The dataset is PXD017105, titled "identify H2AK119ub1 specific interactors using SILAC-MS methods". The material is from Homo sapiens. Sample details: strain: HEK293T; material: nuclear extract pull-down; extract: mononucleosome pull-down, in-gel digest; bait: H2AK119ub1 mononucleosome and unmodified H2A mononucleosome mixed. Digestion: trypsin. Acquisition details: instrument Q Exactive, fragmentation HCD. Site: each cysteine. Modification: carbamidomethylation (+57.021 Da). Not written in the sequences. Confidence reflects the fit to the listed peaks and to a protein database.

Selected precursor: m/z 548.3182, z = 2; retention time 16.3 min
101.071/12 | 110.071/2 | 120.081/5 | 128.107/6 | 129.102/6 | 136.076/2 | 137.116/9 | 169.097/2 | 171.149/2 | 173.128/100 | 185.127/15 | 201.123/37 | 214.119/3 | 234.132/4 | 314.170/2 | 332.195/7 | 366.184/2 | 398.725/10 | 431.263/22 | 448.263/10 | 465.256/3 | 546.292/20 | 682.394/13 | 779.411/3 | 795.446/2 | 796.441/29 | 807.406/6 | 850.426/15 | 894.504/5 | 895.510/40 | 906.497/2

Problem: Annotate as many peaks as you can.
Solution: 120.081 is immonium F; 173.128 is a2; 185.127 is y1; 201.123 is b2; 214.119 is VN internal; 332.195 is y2; 366.184 is NK(+8)D internal; 398.725 is y6(2+); 431.263 is y3; 448.263 is y7(2+); 465.256 is VNK(+8)D internal; 546.292 is y4; 682.394 is y5; 779.411 is y6-NH3; 796.441 is y6; 895.510 is y7

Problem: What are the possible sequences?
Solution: TVVNK(+8)DVFR(+10)
Match confidence: 99%

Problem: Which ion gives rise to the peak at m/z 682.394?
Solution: Ion y5 is the peak at m/z 682.394: the last 5 residues (KDVFR), charge 1+.

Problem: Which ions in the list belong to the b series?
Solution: b2.